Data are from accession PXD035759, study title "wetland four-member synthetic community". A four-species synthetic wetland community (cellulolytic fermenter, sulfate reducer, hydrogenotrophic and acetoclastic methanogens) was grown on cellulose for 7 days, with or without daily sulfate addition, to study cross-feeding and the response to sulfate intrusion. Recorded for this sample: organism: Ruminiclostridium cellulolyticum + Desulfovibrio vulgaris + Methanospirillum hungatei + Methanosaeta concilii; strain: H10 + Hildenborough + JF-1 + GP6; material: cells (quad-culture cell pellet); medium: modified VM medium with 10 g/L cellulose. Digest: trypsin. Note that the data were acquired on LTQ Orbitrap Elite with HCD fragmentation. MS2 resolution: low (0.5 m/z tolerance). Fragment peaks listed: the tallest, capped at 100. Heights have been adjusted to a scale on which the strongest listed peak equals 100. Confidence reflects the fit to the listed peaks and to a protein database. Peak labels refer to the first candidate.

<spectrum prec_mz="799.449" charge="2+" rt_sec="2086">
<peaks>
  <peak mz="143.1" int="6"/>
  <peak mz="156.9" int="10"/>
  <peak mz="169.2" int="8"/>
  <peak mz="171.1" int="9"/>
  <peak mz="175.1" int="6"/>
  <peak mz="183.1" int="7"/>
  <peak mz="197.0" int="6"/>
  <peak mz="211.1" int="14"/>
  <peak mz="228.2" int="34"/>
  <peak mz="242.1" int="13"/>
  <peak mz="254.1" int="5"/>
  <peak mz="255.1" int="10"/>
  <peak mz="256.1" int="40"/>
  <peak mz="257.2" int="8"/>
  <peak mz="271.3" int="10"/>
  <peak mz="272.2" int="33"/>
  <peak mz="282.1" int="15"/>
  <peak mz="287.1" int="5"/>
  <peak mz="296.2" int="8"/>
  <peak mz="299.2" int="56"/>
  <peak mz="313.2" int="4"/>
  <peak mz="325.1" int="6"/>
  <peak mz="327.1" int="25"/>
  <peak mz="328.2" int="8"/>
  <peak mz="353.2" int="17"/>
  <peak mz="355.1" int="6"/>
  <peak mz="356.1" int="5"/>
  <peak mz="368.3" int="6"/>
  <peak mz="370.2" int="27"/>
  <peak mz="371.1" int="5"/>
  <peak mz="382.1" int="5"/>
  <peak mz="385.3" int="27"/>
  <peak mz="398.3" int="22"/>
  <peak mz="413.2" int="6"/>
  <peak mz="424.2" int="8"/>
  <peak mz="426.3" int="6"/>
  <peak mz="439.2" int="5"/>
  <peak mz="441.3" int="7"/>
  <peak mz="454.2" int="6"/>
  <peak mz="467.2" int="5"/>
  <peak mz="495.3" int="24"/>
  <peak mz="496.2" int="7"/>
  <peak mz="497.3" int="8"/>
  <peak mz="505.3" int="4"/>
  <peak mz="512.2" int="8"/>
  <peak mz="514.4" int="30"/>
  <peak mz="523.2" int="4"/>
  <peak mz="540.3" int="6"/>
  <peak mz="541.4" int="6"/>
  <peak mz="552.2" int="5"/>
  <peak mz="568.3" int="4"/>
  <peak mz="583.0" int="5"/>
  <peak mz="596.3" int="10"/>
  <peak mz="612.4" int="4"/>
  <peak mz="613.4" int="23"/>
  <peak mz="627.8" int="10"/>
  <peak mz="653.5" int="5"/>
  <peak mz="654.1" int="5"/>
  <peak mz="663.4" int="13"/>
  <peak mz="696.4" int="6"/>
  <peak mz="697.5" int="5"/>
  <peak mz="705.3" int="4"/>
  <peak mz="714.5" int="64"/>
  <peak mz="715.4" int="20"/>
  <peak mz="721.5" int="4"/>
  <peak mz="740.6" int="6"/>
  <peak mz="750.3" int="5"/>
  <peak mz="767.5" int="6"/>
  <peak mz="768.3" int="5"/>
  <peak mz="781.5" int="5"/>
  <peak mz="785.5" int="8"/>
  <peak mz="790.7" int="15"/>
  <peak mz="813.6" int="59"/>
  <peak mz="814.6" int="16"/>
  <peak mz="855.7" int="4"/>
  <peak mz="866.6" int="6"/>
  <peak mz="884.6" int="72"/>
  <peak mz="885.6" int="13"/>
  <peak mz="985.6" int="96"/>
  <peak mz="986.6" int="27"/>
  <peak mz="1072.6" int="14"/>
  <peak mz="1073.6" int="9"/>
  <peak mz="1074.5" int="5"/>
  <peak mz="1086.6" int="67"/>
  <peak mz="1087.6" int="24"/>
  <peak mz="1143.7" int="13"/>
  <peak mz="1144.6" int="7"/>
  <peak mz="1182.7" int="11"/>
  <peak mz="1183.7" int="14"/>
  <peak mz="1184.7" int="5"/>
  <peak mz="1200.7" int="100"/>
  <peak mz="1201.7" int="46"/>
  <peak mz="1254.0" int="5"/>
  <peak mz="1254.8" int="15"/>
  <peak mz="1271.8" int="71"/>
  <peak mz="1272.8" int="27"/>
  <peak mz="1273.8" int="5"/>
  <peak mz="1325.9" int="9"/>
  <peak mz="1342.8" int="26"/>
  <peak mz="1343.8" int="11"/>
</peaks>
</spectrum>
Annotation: y1 175.1 | y2 272.2 | y3 385.3 | y4 514.4 | y7 813.6 | y8 884.6 | y9 985.6 | y10 1086.6 | y11 1200.7 | y12 1271.8 | y13 1342.8 | y14²⁺ 721.5 | b3 256.1 | b4 327.1 | b5 398.3 | b9 785.5 | y2-H2O 254.1 | y3-NH3 368.3 | y4-NH3 497.3 | y11-H2O 1182.7 | y11-NH3 1183.7 | y12-NH3 1254.8 | b6-NH3 495.3 | b7-NH3 596.3 | b9-H2O 767.5 | a3 228.2 | b7 or y5 613.4 | y6 or b8 714.5 | precursor-H2O²⁺ 790.7 | b6-NH3 iso1 496.2 | y7 iso1 814.6 | y8 iso1 885.6 | y9 iso1 986.6 | y10 iso1 1087.6 | y11-NH3 iso1 1184.7 | y11 iso1 1201.7 | y12 iso1 1272.8 | y13 iso1 1343.8
Top candidate: VGVAANTTAVTVEIPR
Confidence: 99%
Other possibilities: none
PTMs: none; Theoretical neutral mass: 1596.8835 Da; Intensity explained: 68%; Bonds covered: 12 of 15; Protein: S-layer domain protein (Ccel_3019, B8I8X9); Position in protein: 268-283; Observed mass: 1596.883 Da; Order taken from the database: V1-G2, V10-V12